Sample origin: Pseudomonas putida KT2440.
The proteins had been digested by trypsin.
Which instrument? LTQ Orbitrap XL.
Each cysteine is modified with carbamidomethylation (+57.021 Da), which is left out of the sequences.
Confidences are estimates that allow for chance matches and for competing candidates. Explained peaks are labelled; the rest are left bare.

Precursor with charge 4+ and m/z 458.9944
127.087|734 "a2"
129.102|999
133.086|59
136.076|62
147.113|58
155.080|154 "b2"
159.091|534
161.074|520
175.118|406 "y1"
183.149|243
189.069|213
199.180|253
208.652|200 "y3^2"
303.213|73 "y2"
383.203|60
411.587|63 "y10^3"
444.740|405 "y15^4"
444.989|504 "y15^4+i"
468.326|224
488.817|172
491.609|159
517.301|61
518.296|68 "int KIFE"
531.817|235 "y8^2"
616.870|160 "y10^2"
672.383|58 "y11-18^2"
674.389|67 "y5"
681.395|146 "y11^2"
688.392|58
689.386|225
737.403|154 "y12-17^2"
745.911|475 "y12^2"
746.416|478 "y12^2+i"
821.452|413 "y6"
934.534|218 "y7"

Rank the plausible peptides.
GPGMEEGLKIFEEIKR - 0.99